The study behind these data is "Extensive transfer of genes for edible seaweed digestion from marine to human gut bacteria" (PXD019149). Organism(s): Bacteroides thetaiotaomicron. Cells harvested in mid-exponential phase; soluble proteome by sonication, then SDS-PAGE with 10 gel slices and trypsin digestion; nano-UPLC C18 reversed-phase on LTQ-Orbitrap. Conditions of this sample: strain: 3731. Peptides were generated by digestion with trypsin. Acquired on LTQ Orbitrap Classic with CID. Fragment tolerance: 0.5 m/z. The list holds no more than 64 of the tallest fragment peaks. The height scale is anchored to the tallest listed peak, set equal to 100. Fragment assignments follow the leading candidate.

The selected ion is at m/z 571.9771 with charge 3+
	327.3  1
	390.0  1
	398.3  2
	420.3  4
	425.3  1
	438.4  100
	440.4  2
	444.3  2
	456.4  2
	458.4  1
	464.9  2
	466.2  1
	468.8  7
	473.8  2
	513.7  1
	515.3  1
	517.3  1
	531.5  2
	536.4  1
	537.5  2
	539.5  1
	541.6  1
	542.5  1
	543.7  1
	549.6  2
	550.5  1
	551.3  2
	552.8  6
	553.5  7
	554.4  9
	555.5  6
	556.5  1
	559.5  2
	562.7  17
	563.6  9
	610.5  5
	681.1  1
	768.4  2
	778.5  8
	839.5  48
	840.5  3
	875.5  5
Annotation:
610.5 → y6+
778.5 → y8+ +PA
875.5 → y9+ +P
438.4 → y9++
768.4 → b8+
839.5 → b9+ +A
420.3 → b9++
468.8 → b10++ +P
552.8 → b12++ +PA
398.3 → y4-H2O+
464.9 → y10-H2O++
840.5 → b9+ isotope
Peptide call: KAAEEAPAAPPAPPAPTK
Reliability: highly likely, 90%
Other candidates: none
PTMs: none | Calculated monoisotopic mass: 1712.9097 Da | Precursor error: -0.2 ppm | Share of listed intensity explained: 70% | Backbone bonds with an ion: 4 of 17 | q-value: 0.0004 | Protein match: Large-conductance mechanosensitive channel (mscL, Q89ZV7) | Taxon: Bacteroides thetaiotaomicron | Precursor neutral mass: 1712.909 Da | Order not fixed by the main ion series: K1-A8, P11-A12, P13-K18